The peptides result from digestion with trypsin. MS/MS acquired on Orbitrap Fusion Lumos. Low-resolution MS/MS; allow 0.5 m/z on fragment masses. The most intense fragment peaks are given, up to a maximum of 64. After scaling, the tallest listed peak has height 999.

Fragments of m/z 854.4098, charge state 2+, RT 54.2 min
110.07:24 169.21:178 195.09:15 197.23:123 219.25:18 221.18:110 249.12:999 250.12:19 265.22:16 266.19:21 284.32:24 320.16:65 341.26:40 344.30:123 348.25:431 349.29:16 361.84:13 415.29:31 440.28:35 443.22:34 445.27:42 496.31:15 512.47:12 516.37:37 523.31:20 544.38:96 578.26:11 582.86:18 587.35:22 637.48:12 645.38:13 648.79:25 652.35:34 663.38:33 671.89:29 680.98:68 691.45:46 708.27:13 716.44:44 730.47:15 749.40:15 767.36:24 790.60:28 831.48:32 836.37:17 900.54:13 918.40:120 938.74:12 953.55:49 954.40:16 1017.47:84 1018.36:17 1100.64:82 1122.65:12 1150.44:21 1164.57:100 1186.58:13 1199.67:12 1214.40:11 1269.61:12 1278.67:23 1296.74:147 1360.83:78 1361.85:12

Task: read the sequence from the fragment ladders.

Taking the precursor at m/z 854.4098 with its charge of 2+, we get a neutral mass of 1706.805 Da.

The y series goes from the C-terminus, and its starting value is water plus a proton (19.018):
y2 284.32: +265.30 = possibly H + K/Q
y3 341.26: +56.94 = G
y4 440.28: +99.02 = V
y5 587.35: +147.07 = possibly F, or M(+15.99)
y6 716.44: +129.09 = E
y7 831.48: +115.04 = D
y8 918.40: +86.92 = S
y9 1017.47: +99.07 = V
y10 1164.57: +147.10 = F
y12 1360.83: +196.26 = possibly P + V
From the last y ion up to MH+: 346.98 = residues left unassigned

b series | from N-terminus | start H+ (1.007):
b2 249.12: +248.11 = possibly F + T, or M(+15.99) + T
b3 348.25: +99.13 = V
b4 445.27: +97.02 = P
b5 544.38: +99.11 = V
b6 691.45: +147.07 = F
b7 790.60: +99.15 = V

Result: <248.11>VPVFVSDE<147.07>VG<265.30>, incomplete where a mass is shown.

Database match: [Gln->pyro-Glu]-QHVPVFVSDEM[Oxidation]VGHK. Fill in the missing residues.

- [Gln->pyro-Glu]-QH: calculated 248.091, observed 248.11
- M[Oxidation]: calculated 147.035, observed 147.07
- HK: calculated 265.154, observed 265.30
Its calculated mass is 1706.809 Da, and the precursor gives 1706.805.

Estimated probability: 99%
Assignments:
  110.07 immonium H
  221.18 a2
  249.12 b2
  266.19 y2-H2O
  284.32 y2
  320.16 a3
  341.26 y3
  348.25 b3
  440.28 y4
  445.27 b4
  516.37 a5
  544.38 b5
  587.35 y5
  663.38 a6
  671.89 y12-H2O²⁺
  680.98 y12²⁺
  691.45 b6
  716.44 y6
  790.60 b7
  831.48 y7
  918.40 y8
  1017.47 y9
  1018.36 y9 iso1
  1164.57 y10
  1360.83 y12
  1361.85 y12 iso1